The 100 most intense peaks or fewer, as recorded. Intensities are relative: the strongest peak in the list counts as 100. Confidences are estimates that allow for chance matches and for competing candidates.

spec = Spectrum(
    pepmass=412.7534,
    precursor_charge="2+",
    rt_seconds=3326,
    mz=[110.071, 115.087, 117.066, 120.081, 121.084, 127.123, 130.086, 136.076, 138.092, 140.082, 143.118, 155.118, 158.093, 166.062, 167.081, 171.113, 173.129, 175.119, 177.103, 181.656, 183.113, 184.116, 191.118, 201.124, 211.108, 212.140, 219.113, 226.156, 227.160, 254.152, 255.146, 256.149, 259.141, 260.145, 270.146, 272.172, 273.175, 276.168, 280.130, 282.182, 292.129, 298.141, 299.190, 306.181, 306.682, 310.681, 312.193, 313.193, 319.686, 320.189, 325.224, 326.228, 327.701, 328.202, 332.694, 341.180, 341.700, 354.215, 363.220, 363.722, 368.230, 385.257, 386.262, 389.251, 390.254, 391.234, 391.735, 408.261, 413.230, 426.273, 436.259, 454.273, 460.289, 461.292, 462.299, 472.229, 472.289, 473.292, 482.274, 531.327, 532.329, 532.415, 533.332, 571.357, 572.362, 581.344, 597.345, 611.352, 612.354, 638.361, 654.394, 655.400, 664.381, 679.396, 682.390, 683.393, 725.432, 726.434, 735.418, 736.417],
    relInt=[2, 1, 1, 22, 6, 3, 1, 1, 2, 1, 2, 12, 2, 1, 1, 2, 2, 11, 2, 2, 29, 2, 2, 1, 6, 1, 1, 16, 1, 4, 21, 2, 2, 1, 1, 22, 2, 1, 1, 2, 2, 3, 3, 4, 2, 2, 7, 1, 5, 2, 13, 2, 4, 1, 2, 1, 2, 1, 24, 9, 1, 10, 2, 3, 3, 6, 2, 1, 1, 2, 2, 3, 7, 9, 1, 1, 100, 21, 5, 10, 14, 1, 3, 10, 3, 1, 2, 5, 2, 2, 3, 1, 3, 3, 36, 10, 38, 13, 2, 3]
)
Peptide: AVAPPTIR (probable, 85%); or another sequence or form (outside chance, 15%)
PTMs: none; Molecular formula: C37H65N11O10; Calculated monoisotopic mass: 823.4916 Da; Bonds covered: 3 of 7; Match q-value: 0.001; Organism: Mycobacterium tuberculosis; Observed mass: 823.492 Da; Order taken from the database: A1-V2, A3-P5, T6-I7
Fragment assignments: y1 = 175.119, y6++ = 327.701, y6 = 654.394, y3 = 389.251, y1-NH3 = 158.093, a2 = 143.118, b5 = 436.259, b2 = 171.113, y6++ M+1 = 328.202, a5 = 408.261, y7-H2O++ = 368.230, y6 M+1 = 655.400
Further peaks fit a co-eluting peptide: SGFAALTR/2 at m/z 411.73, with y2 = 276.168, b3 = 292.129, y4 = 460.289, y5 = 531.327, y7 = 735.418

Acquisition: Derived from Mycobacterium tuberculosis H37Rv. The sample was digested using trypsin. Instrument | Orbitrap Eclipse.